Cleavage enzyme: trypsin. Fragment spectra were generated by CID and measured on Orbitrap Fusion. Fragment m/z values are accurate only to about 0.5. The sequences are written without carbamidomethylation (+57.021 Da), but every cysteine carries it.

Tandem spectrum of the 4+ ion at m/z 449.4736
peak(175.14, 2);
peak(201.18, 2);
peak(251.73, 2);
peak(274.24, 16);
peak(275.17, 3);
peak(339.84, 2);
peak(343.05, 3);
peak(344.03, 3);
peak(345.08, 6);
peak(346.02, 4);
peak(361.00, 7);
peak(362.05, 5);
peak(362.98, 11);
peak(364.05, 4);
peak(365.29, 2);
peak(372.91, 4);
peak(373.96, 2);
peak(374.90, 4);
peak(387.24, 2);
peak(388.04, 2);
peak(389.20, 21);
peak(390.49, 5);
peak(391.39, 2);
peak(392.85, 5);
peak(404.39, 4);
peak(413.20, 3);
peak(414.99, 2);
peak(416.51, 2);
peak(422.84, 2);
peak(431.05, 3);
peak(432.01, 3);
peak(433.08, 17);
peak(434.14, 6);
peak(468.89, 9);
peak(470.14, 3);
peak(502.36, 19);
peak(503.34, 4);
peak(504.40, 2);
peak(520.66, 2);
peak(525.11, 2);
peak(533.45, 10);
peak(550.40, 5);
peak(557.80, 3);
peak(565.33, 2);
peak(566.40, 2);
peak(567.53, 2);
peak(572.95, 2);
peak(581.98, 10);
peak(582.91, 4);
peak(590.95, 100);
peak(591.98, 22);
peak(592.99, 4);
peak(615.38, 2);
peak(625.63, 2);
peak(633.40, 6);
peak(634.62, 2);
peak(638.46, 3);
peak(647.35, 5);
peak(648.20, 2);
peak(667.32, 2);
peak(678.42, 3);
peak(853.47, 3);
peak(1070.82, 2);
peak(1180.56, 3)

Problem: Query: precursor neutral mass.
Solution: The expression (m/z − 1.00728) × 4 evaluates to 1793.865 Da.

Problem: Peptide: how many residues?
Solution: The peptide is 14 residues long.

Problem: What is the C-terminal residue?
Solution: R, that is, arginine.

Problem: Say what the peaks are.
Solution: 175.14 is y1 +R, 274.24 is y2 +V, 389.20 is y3 +D, 502.36 is y4 +L, 251.73 is y4++, 413.20 is b3 +RQQ, 550.40 is b4 +H, 678.42 is b5 +Q, 339.84 is b5++, 404.39 is b6++ +E, 468.89 is b7++ +E, 533.45 is b8++ +E, 1180.56 is b9 +D, 590.95 is b9++, 647.35 is b10++ +I, 581.98 is b9-H2O++, 503.34 is y4 13C

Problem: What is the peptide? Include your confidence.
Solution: RQQHQEEEDILDVR 99%

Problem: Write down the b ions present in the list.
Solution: b3, b4, b5, b6, b7, b8, b9 and b10.